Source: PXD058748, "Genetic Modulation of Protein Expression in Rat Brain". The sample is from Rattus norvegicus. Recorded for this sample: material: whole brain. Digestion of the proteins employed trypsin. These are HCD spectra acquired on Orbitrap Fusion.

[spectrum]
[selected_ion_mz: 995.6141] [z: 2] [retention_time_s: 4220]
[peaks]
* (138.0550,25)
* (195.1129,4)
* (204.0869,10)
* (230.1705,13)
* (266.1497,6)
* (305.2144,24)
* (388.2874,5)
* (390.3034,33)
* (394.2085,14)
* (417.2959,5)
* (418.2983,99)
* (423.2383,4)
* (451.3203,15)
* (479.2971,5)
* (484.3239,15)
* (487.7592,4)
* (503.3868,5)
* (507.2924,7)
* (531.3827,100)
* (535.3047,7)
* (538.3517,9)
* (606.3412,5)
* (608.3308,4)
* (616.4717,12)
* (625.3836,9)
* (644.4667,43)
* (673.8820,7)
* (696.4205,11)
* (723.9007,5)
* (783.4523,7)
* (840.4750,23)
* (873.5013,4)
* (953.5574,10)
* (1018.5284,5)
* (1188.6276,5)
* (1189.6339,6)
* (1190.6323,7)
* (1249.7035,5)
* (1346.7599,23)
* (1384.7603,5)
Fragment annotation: 451.3203 is y1 +K[TMTpro]; 538.3517 is y2 +S; 625.3836 is y3 +S; 696.4205 is y4 +A; 783.4523 is y5 +S; 840.4750 is y6 +G; 953.5574 is y7 +I; 1249.7035 is y10 +PAQ; 1346.7599 is y11 +P; 673.8820 is y11++; 418.2983 is b1 +[TMTpro]-L; 531.3827 is b2 +L; 644.4667 is b3 +L; 390.3034 is a1; 503.3868 is a2; 616.4717 is a3; 195.1129 is int PP; 266.1497 is int PPA; 394.2085 is int PPAQ; 507.2924 is int PPAQI; 305.2144 is tag ion
Peptide: [TMTpro]-LLLPPAQIGSASSK[TMTpro] - 0.99
Error: +0.8 ppm
Share of listed intensity explained: 77%
Bond coverage: 11 of 13
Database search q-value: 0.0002
Stretches of unproven order: P5-Q7